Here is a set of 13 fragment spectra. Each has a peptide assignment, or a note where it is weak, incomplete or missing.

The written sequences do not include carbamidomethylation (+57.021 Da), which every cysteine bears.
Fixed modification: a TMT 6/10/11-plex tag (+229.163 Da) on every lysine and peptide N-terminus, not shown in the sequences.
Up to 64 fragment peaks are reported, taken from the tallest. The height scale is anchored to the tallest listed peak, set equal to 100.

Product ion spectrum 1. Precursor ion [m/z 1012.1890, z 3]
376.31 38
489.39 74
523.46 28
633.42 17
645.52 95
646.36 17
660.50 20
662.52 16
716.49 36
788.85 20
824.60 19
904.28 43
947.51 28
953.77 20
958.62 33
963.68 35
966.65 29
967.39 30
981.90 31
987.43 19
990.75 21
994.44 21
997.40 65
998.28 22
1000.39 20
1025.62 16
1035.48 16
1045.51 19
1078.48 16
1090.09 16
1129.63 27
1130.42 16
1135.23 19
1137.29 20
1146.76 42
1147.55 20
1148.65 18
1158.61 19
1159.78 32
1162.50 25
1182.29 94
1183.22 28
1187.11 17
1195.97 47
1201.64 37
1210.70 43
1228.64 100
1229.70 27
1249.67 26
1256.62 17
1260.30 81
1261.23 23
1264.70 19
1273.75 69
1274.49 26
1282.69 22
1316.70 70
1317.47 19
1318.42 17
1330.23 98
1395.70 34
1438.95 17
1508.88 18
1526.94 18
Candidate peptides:
1) ESSEDSFLSAIINYTNSSTVHFK | 85%
Elemental formula: C129[13C]8H210N30[15N]2O45; Calculated mass: 3033.5337 Da; Neutral mass: 3033.545 Da
Peak labels:
| m/z | ion |
|---|---|
| 376.31 | y1 |
| 523.46 | y2 |
| 660.50 | y3 |
| 662.52 | b4 |
| 947.51 | y6 |
| 1035.48 | b17-H2O++ |
| 1129.63 | y18++ or b19-H2O++ |
| 1187.11 | y19++ |
| 1249.67 | y9 |
| 1256.62 | b21++ |
| 1264.70 | b10-H2O |
| 1282.69 | b10 |
| 1330.23 | b22++ |
| 1395.70 | b11 |
| 1508.88 | b12 |
| 1526.94 | y11 |

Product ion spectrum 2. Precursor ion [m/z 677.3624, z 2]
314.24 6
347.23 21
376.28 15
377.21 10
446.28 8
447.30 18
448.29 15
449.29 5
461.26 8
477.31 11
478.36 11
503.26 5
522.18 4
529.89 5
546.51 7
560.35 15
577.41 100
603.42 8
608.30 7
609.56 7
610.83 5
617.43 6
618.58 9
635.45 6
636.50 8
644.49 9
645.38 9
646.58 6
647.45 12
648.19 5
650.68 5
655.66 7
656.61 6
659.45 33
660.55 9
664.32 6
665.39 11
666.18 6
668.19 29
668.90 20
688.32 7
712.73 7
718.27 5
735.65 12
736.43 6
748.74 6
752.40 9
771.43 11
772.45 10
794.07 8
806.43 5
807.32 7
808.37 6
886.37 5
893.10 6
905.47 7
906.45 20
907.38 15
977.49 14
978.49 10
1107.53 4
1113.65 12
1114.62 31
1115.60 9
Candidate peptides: none found
Neutral mass: 1352.710 Da

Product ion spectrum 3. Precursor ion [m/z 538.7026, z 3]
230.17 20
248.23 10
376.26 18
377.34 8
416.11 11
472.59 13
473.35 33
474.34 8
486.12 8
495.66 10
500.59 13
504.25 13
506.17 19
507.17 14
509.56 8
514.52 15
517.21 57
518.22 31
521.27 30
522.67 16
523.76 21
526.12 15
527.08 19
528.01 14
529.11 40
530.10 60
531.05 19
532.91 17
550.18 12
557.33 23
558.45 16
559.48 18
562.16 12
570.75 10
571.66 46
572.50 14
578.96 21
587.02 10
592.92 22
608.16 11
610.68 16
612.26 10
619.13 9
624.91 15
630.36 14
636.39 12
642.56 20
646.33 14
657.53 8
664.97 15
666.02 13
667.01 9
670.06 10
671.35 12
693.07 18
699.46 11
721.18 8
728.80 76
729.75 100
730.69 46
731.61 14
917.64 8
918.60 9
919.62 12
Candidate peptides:
1) TQVLIKPK | 75%
Neutral mass: 1613.086 Da
Peak labels:
| m/z | ion |
|---|---|
| 376.26 | y1 |
| 472.59 | y4++ |
| 473.35 | y2 |
| 474.34 | y2 13C |
| 529.11 | y5++ |
| 532.91 | precursor-H2O+++ |
| 571.66 | b6++ |
| 642.56 | y7++ |
| 671.35 | b4 |

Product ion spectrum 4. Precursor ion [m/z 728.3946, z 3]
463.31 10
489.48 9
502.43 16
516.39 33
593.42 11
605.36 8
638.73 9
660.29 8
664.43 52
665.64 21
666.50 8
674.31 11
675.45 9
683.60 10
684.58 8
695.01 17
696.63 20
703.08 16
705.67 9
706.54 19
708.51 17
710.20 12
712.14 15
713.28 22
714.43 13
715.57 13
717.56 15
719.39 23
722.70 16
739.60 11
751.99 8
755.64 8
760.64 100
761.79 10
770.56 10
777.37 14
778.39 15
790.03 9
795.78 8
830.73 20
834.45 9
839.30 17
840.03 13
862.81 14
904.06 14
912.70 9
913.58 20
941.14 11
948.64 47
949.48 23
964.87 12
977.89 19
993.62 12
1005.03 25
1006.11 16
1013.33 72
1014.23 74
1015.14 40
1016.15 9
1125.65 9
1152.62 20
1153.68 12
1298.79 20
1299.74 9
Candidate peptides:
1) GQMQKPFEDASFALR | 90%
Elemental formula: C92[13C]8H157N23[15N]2O27S; Calculated mass: 2182.1611 Da; Neutral mass: 2182.162 Da
Peak labels:
| m/z | ion |
|---|---|
| 516.39 | b5++ |
| 593.42 | y5 |
| 638.73 | b7++ |
| 664.43 | y6 |
| 674.31 | b4 |
| 703.08 | b8++ |
| 722.70 | precursor-H2O+++ |
| 755.64 | y11++ |
| 760.64 | b9++ |
| 948.64 | b13++ |
| 1005.03 | b14++ |
| 1152.62 | y10 |
| 1153.68 | y10 13C |

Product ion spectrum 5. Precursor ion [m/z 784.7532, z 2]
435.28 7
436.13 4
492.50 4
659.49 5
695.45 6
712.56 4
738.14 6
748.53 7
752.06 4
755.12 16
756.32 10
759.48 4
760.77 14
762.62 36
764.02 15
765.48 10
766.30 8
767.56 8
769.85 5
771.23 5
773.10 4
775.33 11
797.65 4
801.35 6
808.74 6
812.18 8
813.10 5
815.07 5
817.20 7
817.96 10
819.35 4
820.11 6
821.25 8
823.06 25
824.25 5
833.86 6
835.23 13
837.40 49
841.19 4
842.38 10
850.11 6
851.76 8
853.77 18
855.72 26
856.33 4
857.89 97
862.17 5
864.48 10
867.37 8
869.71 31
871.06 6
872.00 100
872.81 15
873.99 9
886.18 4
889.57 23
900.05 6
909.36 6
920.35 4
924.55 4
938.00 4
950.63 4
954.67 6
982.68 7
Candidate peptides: none found
Neutral mass: 1567.492 Da

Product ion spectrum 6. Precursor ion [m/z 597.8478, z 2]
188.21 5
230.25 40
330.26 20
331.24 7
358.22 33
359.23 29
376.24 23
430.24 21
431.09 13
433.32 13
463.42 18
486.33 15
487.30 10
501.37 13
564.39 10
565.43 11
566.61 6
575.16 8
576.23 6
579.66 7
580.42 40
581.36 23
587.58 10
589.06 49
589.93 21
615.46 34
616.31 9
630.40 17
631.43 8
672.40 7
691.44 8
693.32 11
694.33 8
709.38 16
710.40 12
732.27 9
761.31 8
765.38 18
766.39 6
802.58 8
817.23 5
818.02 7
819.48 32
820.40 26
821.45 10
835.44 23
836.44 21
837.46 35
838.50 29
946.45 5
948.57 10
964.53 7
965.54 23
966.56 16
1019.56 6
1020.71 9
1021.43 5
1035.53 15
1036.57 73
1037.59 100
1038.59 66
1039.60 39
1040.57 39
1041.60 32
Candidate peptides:
1) EAGGAFGK | 70%
Neutral mass: 1193.681 Da
Peak labels:
| m/z | ion |
|---|---|
| 358.22 | y1-H2O |
| 376.24 | y1 |
| 430.24 | b2 |
| 433.32 | y2 |
| 487.30 | b3 |
| 580.42 | y3 |
| 589.06 | precursor-H2O++ |
| 615.46 | b5 |
| 616.31 | b5 13C |
| 691.44 | y5-NH3 |
| 765.38 | y6 |
| 766.39 | y6 13C |
| 819.48 | b7 |

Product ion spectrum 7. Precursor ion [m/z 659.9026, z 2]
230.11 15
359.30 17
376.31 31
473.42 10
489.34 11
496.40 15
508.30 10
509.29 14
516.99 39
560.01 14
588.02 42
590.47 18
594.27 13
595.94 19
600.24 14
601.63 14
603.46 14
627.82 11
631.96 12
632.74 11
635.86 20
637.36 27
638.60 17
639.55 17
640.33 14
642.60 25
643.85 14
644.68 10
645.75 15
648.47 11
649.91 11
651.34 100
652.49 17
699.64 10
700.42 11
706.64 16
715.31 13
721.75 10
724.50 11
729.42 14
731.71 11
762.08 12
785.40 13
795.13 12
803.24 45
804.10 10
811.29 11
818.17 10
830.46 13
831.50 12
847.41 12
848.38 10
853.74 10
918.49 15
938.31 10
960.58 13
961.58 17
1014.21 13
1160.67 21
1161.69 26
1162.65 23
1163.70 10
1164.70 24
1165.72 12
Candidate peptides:
1) ELQETLK | 70%
Neutral mass: 1317.791 Da
Peak labels:
| m/z | ion |
|---|---|
| 359.30 | b1 |
| 376.31 | y1 |
| 489.34 | y2 |
| 590.47 | y3 |
| 600.24 | b3 |
| 651.34 | precursor-H2O++ |
| 729.42 | b4 |
| 830.46 | b5 |
| 847.41 | y5 |
| 960.58 | y6 |

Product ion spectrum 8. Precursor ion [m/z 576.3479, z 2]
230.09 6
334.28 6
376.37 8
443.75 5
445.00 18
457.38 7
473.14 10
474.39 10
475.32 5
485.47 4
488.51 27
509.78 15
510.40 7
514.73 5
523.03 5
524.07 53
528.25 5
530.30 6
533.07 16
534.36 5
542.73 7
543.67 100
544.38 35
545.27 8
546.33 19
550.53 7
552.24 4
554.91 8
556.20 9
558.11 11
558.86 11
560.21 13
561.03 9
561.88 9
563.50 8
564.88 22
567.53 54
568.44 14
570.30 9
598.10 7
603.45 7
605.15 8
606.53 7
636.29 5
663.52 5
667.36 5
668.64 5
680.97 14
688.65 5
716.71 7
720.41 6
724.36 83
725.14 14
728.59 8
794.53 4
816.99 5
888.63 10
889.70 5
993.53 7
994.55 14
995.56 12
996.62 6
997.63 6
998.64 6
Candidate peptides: not identified
Neutral mass: 1150.681 Da

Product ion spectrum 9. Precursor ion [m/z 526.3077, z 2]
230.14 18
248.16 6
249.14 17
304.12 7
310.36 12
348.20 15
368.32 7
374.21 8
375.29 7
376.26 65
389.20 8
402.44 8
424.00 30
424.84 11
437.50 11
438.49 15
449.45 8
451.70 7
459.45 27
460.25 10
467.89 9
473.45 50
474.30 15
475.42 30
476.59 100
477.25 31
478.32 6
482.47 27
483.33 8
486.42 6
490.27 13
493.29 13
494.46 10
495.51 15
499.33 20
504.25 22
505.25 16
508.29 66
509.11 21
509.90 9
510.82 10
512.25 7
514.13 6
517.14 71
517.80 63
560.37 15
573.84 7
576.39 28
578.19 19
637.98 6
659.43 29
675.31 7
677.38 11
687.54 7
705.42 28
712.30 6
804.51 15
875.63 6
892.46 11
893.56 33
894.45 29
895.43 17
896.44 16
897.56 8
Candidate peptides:
1) FVTTQAR | 45%
Neutral mass: 1050.601 Da
Peak labels:
| m/z | ion |
|---|---|
| 374.21 | y3 |
| 475.42 | y4 |
| 476.59 | b2 |
| 517.14 | precursor-H2O++ |
| 576.39 | y5 |
| 675.31 | y6 |

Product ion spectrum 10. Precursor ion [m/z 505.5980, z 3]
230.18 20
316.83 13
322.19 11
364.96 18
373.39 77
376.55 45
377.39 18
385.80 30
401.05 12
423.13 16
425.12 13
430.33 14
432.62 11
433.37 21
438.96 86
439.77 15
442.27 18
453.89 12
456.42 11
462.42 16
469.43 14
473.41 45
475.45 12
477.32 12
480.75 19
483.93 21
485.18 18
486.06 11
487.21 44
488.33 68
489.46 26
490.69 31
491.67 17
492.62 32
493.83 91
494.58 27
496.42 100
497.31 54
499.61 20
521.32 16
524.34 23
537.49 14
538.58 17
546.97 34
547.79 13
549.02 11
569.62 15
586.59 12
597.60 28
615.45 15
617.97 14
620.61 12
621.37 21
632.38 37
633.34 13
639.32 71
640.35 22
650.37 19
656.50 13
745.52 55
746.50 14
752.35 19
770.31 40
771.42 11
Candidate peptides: unassigned
Neutral mass: 1513.772 Da

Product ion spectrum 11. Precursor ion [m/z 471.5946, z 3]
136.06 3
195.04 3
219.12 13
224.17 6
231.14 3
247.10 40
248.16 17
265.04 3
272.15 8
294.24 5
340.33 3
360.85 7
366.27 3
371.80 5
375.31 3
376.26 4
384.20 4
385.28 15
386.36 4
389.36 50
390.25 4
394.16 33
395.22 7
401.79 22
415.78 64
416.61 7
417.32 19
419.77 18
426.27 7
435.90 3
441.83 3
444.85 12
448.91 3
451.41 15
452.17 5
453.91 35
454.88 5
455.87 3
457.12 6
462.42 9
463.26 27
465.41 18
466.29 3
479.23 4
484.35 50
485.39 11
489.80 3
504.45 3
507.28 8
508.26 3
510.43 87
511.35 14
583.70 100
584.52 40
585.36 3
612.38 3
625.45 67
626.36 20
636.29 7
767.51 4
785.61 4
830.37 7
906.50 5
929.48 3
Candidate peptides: no peptide assigned
Neutral mass: 1411.762 Da

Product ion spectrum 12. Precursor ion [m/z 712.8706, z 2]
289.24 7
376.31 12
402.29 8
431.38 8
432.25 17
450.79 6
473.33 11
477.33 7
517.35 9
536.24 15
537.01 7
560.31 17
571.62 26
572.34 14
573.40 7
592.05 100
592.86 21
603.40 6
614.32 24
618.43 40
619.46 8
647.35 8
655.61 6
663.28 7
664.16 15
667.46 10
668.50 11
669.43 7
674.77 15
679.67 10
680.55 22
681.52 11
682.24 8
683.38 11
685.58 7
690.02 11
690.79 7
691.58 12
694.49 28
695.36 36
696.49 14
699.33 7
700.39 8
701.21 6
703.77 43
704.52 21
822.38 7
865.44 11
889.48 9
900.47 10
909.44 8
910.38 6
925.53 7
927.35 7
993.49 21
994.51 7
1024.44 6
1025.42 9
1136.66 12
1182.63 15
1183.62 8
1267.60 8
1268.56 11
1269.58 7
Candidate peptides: no reliable match
Neutral mass: 1423.727 Da

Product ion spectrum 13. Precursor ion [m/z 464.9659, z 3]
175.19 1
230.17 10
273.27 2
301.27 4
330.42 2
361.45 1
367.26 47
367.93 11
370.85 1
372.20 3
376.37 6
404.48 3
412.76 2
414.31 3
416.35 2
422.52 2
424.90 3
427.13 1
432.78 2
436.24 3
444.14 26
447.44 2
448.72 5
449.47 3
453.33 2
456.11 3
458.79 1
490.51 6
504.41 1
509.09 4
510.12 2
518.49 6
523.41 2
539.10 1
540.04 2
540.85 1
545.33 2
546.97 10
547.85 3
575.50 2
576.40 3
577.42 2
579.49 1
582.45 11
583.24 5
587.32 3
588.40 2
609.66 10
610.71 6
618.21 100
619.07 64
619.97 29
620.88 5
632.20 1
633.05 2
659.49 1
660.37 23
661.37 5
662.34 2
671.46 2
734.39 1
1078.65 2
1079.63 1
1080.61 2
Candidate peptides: none found
Neutral mass: 1391.876 Da

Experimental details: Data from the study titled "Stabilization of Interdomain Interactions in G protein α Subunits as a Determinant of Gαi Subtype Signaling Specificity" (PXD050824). The biological material was derived from Homo sapiens. Proximity-labeling proteomics compared the interaction partners of the closely related G protein subunits Gαi1 and Gαi2 to explain why Gαi1 engages targets such as PDZ-RhoGEF more strongly. Labeled proteins were digested on bead, multiplexed with TMT 11-plex and fractionated, so each run mixes all conditions. The protein sample was treated with trypsin for digestion. Instrument used: Orbitrap Fusion. Fragmentation used: CID. The fragment scans are low resolution (about ±0.5 m/z).